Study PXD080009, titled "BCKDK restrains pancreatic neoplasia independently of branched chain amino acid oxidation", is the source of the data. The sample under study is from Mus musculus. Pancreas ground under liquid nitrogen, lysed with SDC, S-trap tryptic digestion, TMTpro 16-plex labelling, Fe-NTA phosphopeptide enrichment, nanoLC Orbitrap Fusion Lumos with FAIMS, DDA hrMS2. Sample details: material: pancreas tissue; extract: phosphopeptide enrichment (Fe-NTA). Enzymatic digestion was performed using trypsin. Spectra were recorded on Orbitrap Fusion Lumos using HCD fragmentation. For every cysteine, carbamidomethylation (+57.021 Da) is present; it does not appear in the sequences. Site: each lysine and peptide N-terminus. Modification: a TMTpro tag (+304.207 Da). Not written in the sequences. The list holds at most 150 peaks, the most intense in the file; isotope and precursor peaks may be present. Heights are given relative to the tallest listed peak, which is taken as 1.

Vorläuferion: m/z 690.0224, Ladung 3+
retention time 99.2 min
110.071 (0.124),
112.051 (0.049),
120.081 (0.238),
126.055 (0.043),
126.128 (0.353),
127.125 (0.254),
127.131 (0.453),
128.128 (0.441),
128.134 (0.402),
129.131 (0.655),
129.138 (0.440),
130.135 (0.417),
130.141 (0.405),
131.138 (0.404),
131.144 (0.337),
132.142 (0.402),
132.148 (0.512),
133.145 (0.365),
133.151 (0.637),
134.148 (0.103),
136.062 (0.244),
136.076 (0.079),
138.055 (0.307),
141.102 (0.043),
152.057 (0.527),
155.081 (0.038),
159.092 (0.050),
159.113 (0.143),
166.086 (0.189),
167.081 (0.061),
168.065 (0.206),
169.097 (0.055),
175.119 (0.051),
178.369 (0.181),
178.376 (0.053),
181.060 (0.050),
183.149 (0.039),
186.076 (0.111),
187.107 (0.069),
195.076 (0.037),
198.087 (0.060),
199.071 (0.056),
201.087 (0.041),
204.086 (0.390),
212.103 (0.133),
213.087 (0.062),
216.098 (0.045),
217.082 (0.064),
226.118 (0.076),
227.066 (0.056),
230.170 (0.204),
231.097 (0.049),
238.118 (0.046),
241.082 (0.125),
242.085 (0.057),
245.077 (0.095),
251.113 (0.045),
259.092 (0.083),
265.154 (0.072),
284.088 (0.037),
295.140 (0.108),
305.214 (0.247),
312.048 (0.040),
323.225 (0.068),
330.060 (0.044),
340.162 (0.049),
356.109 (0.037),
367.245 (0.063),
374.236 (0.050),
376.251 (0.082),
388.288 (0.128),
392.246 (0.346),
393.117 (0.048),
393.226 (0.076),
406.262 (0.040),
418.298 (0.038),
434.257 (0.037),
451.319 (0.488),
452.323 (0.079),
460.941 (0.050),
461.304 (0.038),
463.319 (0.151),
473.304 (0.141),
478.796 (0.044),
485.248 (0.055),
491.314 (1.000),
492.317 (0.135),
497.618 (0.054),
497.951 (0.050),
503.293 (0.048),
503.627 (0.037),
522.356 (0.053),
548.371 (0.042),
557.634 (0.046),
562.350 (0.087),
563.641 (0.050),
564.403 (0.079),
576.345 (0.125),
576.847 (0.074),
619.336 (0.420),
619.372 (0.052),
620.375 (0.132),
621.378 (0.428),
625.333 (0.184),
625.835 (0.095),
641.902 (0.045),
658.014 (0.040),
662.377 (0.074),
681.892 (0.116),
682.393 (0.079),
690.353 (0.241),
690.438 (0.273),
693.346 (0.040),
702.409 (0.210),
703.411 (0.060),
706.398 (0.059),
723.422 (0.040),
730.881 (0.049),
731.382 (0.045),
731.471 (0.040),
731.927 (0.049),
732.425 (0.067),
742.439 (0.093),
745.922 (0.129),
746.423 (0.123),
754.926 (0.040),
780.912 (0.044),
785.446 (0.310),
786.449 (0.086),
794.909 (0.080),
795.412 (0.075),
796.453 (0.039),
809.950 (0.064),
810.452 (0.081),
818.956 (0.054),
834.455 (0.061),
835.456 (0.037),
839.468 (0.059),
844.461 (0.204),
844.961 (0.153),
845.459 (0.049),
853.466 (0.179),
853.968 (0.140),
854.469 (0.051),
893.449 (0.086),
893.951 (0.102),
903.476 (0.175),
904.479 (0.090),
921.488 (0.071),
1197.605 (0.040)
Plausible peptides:
#1 SVPNT(ph)PLRPNQQSVF	99%
Chemical formula: C82[13C]7H144N23[15N]2O29P | Theoretical neutral mass: 2067.0475 Da | Share of listed intensity explained: 56% | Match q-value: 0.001 | Taxon: Mus musculus | Precursor neutral mass: 2067.045 Da | Peptide ends: one end was not made by the enzyme
Labelled peaks: 120.081 Imm-F | 126.128 reporter ion | 127.125 reporter ion | 127.131 reporter ion | 128.128 reporter ion | 128.134 reporter ion | 129.131 reporter ion | 129.138 reporter ion | 130.135 reporter ion | 130.141 reporter ion | 131.138 reporter ion | 131.144 reporter ion | 132.142 reporter ion | 132.148 reporter ion | 133.145 reporter ion | 133.151 reporter ion | 134.148 reporter ion | 166.086 y1+ | 265.154 y2+ | 305.214 intact tag | 340.162 internal PNQ | 367.245 internal PLR | 392.246 b1+ | 393.117 internal PNT(ph) | 463.319 a2+ | 473.304 b2-H2O+ | 491.314 b2+ | 492.317 b2+ isotope | 576.345 b8-H3PO4++ | 576.847 b8-H3PO4++ isotope | 625.333 b8++ | 625.835 b8++ isotope | 681.892 b10-H3PO4++ | 682.393 b10-H3PO4++ isotope | 702.409 b4+ | 703.411 b4+ isotope | 706.398 internal PLRPNQ | 730.881 b10++ | 731.382 b10++ isotope | 745.922 b11-H3PO4++ | 746.423 b11-H3PO4++ isotope | 785.446 b5-H3PO4+ | 786.449 b5-H3PO4+ isotope | 794.909 b11++ | 795.412 b11++ isotope | 809.950 b12-H3PO4++ | 810.452 b12-H3PO4++ isotope | 853.466 b13-H3PO4++ | 853.968 b13-H3PO4++ isotope | 854.469 b13-H3PO4++ 2nd isotope | 893.449 b13-H2O++ | 893.951 b13-H2O++ isotope